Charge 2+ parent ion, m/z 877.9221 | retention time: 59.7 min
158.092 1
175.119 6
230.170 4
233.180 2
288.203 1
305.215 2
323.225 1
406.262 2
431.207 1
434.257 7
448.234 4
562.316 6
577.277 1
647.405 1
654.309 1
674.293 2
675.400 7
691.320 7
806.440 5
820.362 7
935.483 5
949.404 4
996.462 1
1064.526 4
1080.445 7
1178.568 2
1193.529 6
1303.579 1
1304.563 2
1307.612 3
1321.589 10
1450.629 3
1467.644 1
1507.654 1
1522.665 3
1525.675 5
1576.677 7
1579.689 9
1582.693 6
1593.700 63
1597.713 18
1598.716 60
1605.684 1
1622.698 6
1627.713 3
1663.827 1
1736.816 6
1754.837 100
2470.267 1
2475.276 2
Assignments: 175.119 [y1 +R]; 288.203 [y2 +L]; 448.234 [y3 +C[Carbamidomethyl]]; 577.277 [y4 +E]; 691.320 [y5 +N]; 820.362 [y6 +E]; 949.404 [y7 +E]; 1080.445 [y8 +M]; 1193.529 [y9 +L]; 1321.589 [y10 +Q]; 434.257 [b1 +[TMTpro]-E]; 562.316 [b2 +Q]; 675.400 [b3 +L]; 806.440 [b4 +M]; 935.483 [b5 +E]; 1064.526 [b6 +E]; 1178.568 [b7 +N]; 1307.612 [b8 +E]; 1467.644 [b9 +C[Carbamidomethyl]]; 158.092 [y1-NH3]; 431.207 [y3-NH3]; 674.293 [y5-NH3]; 1303.579 [y10-H2O]; 1304.563 [y10-NH3]; 406.262 [a1]; 647.405 [a3]; 1754.837 [prec]; 305.215 [intact tag]
Top hit: [TMTpro]-EQLMEENEC[Carbamidomethyl]LR [99%]
Modifications: a TMTpro tag on the N-terminus and carbamidomethylation on C9 | Molecular formula: C65[13C]7H120N18[15N]2O26S2 | Precursor error: -0.2 ppm | Explained intensity: 50% | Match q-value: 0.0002 | Source protein: Similar to CG31653-PA, isoform CRA_a (Bltp3b, A6IFS5) | Residues: 1422-1432 | Species: Rattus norvegicus

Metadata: The sample is from Rattus norvegicus. The digestion used trypsin. Instrument used: Q Exactive HF.